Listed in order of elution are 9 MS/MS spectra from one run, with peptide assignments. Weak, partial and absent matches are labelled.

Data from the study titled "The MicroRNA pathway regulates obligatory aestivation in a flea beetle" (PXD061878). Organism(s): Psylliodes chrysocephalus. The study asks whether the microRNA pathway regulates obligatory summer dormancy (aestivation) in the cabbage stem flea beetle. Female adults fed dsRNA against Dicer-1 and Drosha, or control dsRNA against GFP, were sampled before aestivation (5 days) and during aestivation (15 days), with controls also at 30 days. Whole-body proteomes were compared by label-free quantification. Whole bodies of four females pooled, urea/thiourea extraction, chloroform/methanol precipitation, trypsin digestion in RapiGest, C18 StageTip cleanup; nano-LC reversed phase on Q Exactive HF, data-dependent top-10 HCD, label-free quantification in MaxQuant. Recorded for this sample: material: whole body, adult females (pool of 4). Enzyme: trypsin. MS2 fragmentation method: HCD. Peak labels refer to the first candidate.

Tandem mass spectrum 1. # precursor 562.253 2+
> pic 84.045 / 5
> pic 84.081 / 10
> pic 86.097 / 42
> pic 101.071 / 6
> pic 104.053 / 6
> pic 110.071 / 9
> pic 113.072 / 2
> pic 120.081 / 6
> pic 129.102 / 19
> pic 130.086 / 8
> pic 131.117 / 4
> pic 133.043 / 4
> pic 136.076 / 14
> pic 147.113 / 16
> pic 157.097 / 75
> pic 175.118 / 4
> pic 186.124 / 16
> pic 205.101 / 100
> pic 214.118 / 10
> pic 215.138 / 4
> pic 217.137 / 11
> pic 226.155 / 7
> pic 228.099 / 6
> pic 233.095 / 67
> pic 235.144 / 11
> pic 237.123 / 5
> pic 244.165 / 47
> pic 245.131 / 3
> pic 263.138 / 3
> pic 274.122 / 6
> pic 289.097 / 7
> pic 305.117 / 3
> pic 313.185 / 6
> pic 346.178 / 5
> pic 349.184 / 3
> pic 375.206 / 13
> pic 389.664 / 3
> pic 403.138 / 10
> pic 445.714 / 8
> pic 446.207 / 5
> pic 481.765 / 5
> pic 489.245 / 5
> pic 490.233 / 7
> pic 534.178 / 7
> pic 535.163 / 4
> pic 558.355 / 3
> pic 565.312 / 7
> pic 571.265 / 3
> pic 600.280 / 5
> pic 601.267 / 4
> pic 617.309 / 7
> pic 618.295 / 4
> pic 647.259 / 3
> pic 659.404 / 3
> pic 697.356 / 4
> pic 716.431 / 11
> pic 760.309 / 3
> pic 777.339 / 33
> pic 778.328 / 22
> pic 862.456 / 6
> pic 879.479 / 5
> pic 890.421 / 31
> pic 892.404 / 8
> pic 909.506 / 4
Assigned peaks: y(1) +K 147.113, y(2) +P 244.165, y(3) +M 375.206, y(4) +N[Deamidated] 490.233, y(5) +Q 618.295, y(6) +C[Carbamidomethyl] 778.328, y(6)^2+ 389.664, y(7)^2+ +I 446.207, b(2) +TM 233.095, b(3) +I 346.178, y(1)-18 129.102, y(1)-17 130.086, y(2)-18 226.155, y(5)-17 601.267, a(2) 205.101, int MI-28 217.137, int MI 245.131, int IC[Carbamidomethyl] 274.122, int C[Carbamidomethyl]Q 289.097, int C[Carbamidomethyl]QN[Deamidated]M 535.163, Imm-Q-17 84.045, Imm-K-17 84.081, Imm-L/I 86.097, Imm-Q 101.071, Imm-M 104.053, Imm-C(cam) 133.043
Peptide matches:
  TMIC[Carbamidomethyl]QN[Deamidated]MPK (prob. 50%)
  TMIC[Carbamidomethyl]QNMPK picked at isotope +1 (prob. 45%)
  TMIC[Carbamidomethyl]Q[Deamidated]NMPK (prob. 5%)
Protein: Uncharacterized protein (PSYICH_LOCUS2493, A0A9P0CHA6)

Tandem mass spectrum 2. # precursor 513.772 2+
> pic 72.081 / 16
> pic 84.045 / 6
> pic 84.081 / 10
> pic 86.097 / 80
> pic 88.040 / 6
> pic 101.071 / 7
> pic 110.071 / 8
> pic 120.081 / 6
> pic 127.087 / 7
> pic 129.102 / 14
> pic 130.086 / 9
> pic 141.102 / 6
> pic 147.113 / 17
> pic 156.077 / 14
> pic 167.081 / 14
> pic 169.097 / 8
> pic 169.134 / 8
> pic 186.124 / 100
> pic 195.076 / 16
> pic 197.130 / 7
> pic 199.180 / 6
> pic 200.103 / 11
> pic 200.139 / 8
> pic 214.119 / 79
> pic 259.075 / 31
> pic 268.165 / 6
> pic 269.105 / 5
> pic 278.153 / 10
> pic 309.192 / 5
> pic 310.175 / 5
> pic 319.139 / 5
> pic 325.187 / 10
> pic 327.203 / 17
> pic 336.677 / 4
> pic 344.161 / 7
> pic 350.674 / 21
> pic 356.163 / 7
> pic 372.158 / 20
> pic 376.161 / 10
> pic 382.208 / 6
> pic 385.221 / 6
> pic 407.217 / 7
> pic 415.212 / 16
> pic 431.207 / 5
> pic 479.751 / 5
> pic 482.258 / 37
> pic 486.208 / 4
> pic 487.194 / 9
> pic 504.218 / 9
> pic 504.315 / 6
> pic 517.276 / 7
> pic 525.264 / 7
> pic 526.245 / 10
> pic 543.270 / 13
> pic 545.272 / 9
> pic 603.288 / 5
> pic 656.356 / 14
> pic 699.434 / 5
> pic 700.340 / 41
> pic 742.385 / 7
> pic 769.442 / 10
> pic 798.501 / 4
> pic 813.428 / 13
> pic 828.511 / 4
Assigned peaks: y(1) +H 156.077, y(2) +Y 319.139, y(3) +G 376.161, y(4) +Q 504.218, y(5) +V 603.288, y(6) +P 700.340, y(6)^2+ 350.674, y(7) +L 813.428, y(7)^2+ 407.217, b(2) +NV 214.119, b(3) +L 327.203, y(4)-18 486.208, y(4)-17 487.194, b(3)-18 309.192, b(3)-17 310.175, a(2) 186.124, int PV-28 169.134, int PV 197.130, int PVQ 325.187, int PVQG 382.208, int PVQGY 545.272, Imm-V 72.081, Imm-Q-17 84.045, Imm-L/I 86.097, Imm-Q 101.071, Imm-H 110.071
Peptide matches:
  NVLPVQGYH (prob. 99%)
Monoisotopic mass: 1025.5294 Da | Protein: Uncharacterized protein (PSYICH_LOCUS1702, A0A9P0CBI3)

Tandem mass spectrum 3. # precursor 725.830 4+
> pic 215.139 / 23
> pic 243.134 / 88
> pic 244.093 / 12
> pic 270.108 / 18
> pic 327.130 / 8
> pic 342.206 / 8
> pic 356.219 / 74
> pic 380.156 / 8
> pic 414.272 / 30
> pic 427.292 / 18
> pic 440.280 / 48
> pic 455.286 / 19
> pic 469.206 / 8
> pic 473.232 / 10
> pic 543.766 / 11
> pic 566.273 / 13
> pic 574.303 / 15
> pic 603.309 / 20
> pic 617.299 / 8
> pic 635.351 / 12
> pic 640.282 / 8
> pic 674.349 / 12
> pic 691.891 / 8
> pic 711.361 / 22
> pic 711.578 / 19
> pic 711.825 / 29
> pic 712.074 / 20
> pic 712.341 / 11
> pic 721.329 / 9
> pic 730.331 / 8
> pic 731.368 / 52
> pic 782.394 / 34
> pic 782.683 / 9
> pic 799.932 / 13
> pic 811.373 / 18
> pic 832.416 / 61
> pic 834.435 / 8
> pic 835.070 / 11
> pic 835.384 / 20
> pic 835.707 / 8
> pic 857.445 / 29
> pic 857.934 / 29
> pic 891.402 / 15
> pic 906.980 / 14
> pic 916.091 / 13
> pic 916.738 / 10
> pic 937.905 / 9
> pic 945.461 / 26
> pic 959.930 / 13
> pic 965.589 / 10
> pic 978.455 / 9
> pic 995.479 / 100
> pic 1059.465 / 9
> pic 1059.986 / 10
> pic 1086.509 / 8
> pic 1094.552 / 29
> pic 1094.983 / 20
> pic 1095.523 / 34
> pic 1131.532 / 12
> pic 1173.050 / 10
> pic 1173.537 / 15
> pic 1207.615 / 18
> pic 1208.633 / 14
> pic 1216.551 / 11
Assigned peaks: y(4) 414.272, y(5) +C[Carbamidomethyl] 574.303, y(6) +H 711.361, y(7) +A 782.394, y(8) +Y 945.461, y(8)^2+ 473.232, y(9) +W 1131.532, y(9)^2+ 566.273, y(15)^2+ 891.402, y(16)^2+ +H 959.930, y(16)^3+ 640.282, y(18)^2+ +AQ 1059.465, y(19)^2+ +A 1094.983, y(19)^3+ 730.331, y(21)^2+ +GV 1173.050, y(22)^2+ +S 1216.551, y(22)^3+ 811.373, y(26)^3+ 916.091, y(27)^4+ +P 711.578, b(3) +GPN[Deamidated] 270.108, b(4) +G 327.130, b(6) +AA 469.206, b(5)-18 380.156, parent-18^4+ 721.329, int N[Deamidated]GA 244.093, y(27)^4+ 13C 711.825, y(27)^4+ 13C2 712.074
Peptide matches:
  GPN[Deamidated]GAASGVAAQHSQC[Carbamidomethyl]FGAWYAHC[Carbamidomethyl]PGLK (prob. 95%)
Monoisotopic mass: 2899.2919 Da | Protein: Pyruvate dehydrogenase E1 component subunit beta (PSYICH_LOCUS291, A0A9P0CI83)

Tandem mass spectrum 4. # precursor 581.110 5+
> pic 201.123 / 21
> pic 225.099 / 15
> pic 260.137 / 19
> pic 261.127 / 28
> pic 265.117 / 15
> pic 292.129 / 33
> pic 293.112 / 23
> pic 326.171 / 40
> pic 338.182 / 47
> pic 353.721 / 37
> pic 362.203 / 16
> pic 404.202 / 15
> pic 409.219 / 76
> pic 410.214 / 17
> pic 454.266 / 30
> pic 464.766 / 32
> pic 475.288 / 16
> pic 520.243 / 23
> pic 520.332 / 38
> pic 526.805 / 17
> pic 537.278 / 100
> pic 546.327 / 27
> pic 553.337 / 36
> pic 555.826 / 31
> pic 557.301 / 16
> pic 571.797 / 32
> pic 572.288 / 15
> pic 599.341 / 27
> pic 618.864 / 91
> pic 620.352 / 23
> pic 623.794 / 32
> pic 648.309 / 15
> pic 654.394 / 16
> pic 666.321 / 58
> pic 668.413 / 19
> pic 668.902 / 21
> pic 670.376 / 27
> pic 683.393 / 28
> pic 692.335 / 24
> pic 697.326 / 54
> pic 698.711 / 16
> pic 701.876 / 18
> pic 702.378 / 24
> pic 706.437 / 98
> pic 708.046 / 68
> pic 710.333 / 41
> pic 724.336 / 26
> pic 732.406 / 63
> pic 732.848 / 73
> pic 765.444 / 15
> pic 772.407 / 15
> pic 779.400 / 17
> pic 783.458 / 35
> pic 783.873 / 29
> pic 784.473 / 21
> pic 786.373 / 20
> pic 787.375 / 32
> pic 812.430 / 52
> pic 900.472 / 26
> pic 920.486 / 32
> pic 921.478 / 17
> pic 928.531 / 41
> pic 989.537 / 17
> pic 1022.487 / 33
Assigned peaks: y(2) +YR 338.182, y(3) +A 409.219, y(4) +Q 537.278, y(5) +E 666.321, y(6) +L 779.400, y(8) +NE 1022.487, y(10)^2+ +SH 623.794, y(11)^2+ +F 697.326, y(12)^2+ +A 732.848, b(6) 670.376, b(7) +I 783.458, b(11)^2+ 618.864, b(19)^3+ 708.046, y(5)-18 648.309, y(12)-17^2+ 724.336, b(7)-18 765.444, int PLD 326.171, int KPLD 454.266
Peptide matches:
  ALKEDLIKPLDVTAFSHNELEQAYR picked at isotope +1 (prob. 99%)
Monoisotopic mass: 2899.5080 Da | Protein: Uncharacterized protein (PSYICH_LOCUS4384, A0A9P0CR35)

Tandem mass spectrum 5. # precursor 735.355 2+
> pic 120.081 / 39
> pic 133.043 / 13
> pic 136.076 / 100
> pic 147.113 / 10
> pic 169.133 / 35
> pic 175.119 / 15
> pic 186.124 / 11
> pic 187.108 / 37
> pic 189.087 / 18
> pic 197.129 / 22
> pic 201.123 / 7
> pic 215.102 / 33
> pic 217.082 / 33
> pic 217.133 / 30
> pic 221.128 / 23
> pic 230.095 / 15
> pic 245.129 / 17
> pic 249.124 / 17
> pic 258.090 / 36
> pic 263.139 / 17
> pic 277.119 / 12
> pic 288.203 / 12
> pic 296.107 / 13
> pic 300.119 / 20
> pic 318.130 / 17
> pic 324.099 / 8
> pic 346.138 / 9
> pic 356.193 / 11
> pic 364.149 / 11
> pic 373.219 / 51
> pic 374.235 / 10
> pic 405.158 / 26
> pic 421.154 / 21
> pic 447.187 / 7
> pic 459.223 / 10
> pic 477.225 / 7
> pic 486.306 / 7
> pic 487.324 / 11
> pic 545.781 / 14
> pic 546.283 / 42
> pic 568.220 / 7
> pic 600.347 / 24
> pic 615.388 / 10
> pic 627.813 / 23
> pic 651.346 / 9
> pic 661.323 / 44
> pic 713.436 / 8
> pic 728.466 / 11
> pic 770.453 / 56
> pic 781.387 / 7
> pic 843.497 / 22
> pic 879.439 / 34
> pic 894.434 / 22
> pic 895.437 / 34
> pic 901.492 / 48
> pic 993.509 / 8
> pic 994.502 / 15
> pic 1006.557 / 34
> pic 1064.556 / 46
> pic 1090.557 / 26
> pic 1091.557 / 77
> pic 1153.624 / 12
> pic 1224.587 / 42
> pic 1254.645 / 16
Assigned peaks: y(1) +R 175.119, y(3) +PT 373.219, y(4) +I 486.306, y(5) +N 600.347, y(6) +I 713.436, y(7) +G 770.453, y(8) +M 901.492, y(9) +Y 1064.556, y(10) +C[Carbamidomethyl] 1224.587, y(11)^2+ +P 661.323, b(2) +FP 245.129, b(3) +C[Carbamidomethyl] 405.158, b(4) +Y 568.220, y(3)-17 356.193, a(2) 217.133, int PC[Carbamidomethyl]Y 421.154, Imm-F 120.081, Imm-C(cam) 133.043, Imm-Y 136.076
Peptide matches:
  FPC[Carbamidomethyl]YMGINIPTR picked at isotope +1 (prob. 99%)
Monoisotopic mass: 1467.7003 Da | Protein: Amidophosphoribosyltransferase (PSYICH_LOCUS7445, A0A9P0G812)

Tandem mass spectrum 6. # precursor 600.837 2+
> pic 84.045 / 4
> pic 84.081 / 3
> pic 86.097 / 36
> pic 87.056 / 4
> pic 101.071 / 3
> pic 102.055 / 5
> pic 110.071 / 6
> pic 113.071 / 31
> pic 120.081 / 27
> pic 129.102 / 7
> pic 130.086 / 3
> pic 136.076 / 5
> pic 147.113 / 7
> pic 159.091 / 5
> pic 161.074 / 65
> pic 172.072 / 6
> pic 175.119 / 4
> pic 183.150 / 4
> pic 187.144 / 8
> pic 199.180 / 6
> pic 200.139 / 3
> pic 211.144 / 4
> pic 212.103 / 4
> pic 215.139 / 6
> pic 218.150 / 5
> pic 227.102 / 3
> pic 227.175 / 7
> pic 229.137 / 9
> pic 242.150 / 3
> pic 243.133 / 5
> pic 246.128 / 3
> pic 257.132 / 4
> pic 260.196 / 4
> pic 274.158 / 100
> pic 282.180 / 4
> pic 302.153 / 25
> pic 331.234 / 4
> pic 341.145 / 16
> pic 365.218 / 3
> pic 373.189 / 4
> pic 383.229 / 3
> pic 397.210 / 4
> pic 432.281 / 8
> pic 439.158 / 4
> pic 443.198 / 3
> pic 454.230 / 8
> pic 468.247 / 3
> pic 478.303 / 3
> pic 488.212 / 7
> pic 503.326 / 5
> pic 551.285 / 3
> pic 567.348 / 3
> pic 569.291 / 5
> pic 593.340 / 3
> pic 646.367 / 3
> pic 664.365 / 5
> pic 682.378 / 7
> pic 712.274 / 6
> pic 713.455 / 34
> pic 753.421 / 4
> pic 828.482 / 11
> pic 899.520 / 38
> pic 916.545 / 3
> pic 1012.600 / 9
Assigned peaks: y(1) +K 147.113, y(2) +A 218.150, y(3) +L 331.234, y(4) +T 432.281, y(7) +PLA 713.455, y(8) +D 828.482, y(9) +A 899.520, y(10) +L 1012.600, b(2) +[Carbamidomethyl]-ML 302.153, b(3) +A 373.189, b(4) +D 488.212, y(1)-18 129.102, y(1)-17 130.086, y(2)-18 200.139, a(1) 161.074, a(2) 274.158, int PL-28 183.150, int TL-28 187.144, int PL 211.144, int TL 215.139, int PLA 282.180, int PLAT 383.229, int LADP 397.210, int PLATLA 567.348, Imm-K-17 84.081, Imm-L/I 86.097
Peptide matches:
  [Carbamidomethyl]-MLADPLATLAK (prob. 85%)
Monoisotopic mass: 1199.6584 Da | Protein: Peroxiredoxin-5 (PSYICH_LOCUS14510, A0A9P0D5G5)

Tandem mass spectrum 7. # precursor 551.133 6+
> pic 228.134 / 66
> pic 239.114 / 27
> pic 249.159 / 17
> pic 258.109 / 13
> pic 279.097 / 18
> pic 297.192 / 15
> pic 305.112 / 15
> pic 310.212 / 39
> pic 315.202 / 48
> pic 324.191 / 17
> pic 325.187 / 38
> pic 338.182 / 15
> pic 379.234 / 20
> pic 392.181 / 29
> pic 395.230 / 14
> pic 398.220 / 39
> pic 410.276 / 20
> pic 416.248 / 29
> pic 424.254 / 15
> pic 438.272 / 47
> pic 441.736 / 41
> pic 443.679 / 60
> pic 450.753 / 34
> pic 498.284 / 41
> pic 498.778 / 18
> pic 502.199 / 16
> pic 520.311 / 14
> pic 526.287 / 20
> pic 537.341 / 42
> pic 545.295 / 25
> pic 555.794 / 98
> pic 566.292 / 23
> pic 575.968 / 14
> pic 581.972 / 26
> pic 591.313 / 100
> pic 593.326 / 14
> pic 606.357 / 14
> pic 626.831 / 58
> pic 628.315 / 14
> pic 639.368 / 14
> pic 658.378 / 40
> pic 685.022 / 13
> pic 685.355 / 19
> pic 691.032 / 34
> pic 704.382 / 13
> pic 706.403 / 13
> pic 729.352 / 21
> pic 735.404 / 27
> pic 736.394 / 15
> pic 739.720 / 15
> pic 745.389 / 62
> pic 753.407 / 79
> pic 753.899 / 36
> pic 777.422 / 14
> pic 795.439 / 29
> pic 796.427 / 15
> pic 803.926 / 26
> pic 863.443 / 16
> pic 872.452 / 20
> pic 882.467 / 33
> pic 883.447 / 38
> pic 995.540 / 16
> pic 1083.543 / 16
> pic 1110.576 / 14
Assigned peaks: y(3) +PAK 315.202, y(4) +T 416.248, y(5) +E 545.295, y(6) +I 658.378, y(7) +H 795.439, y(7)^2+ 398.220, y(8) +S 882.467, y(8)^2+ 441.736, y(9) +L 995.540, y(9)^2+ 498.284, y(10) +D 1110.576, y(10)^2+ 555.794, y(11)^2+ +A 591.313, y(12)^2+ +A 626.831, y(16)^2+ 803.926, y(17)^2+ +H 872.452, y(17)^3+ 581.972, y(20)^3+ +DLV 691.032, y(21)^3+ +Y 745.389, b(2) +IN 228.134, b(3) +P 325.187, b(4) +L 438.272, b(5) +V 537.341, b(7) +SE 753.407, y(7)-18 777.422, y(17)-18^2+ 863.443, b(5)-17 520.311, b(6)-18 606.357, b(7)-18 735.404, b(7)-17 736.394, a(3) 297.192, a(4) 410.276, int HT 239.114, int AAD 258.109, int YD 279.097, int PLV 310.212, int VHT 338.182, int LYD 392.181, int NPLV 424.254, int PLVSE 526.287, int PLVSEL 639.368
Peptide matches:
  INPLVSELSLYDLVHTPGVAADLSHIETPAK picked at isotope +2 (prob. 99%)
Monoisotopic mass: 3298.7449 Da | Protein: Malate dehydrogenase, mitochondrial (PSYICH_LOCUS1346, A0A9P0CJV0)

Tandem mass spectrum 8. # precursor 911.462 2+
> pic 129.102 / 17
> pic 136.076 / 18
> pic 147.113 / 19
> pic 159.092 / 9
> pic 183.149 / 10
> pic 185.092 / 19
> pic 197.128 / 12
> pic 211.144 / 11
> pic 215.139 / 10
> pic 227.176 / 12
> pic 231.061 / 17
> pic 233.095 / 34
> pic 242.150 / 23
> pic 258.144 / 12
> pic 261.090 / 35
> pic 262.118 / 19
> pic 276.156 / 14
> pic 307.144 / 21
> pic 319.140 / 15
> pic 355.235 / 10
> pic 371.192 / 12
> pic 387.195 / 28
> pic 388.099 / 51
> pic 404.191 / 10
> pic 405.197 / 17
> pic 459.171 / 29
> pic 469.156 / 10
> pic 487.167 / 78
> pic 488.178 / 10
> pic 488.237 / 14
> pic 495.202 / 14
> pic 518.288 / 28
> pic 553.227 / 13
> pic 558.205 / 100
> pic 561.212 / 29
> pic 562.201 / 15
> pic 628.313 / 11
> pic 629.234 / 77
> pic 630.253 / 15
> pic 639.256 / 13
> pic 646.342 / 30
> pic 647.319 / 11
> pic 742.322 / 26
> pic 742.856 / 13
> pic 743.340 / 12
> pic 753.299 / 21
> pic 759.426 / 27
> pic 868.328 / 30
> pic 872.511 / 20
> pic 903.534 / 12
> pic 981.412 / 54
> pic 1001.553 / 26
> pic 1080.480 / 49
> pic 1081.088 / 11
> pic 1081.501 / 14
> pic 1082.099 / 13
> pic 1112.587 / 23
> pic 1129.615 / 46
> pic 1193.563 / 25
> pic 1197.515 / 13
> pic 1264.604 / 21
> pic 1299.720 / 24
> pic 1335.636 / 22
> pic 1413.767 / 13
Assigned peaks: y(1) +K 147.113, y(2) +E 276.156, y(3) +E 405.197, y(4) +L 518.288, y(5) +Q 646.342, y(6) +I 759.426, y(7) +L 872.511, y(8) +E 1001.553, y(9) +Q 1129.615, y(11) +GI 1299.720, y(12) +N 1413.767, b(2) +EM 261.090, y(1)-18 129.102, y(2)-18 258.144, y(9)-17 1112.587, b(5)-18 561.212, b(5)-17 562.201, a(2) 233.095, int FNG 319.140, int LIQ 355.235, int IQE 371.192
Peptide matches:
  EMFNGIQELIQLEEK picked at isotope +1 (prob. 99%)
Monoisotopic mass: 1819.9026 Da | Protein: arginine kinase (PSYICH_LOCUS9618, A0A9P0D2F0)

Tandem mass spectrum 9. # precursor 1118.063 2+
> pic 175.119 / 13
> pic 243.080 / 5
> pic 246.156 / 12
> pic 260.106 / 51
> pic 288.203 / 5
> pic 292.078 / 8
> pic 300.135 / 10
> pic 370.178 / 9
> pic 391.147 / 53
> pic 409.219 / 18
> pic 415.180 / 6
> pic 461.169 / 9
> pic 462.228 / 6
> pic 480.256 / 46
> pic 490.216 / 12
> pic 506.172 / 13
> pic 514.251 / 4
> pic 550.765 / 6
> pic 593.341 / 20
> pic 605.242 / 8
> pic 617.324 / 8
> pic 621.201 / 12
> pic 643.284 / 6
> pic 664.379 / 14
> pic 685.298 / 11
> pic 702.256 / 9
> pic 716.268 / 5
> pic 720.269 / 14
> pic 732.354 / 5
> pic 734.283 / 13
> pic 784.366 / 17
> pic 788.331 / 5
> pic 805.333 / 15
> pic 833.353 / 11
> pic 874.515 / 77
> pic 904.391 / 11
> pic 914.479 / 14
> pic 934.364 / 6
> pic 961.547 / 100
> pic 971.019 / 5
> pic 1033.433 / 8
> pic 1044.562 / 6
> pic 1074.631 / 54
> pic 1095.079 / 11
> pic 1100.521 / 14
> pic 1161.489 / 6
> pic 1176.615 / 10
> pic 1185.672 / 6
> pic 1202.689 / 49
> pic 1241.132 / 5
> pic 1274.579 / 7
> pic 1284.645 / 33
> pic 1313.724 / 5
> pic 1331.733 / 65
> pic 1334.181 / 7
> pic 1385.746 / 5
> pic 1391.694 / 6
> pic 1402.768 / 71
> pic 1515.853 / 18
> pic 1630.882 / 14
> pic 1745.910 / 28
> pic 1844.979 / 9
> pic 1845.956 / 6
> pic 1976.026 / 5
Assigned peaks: no ion series assigned
Peptide matches: unknown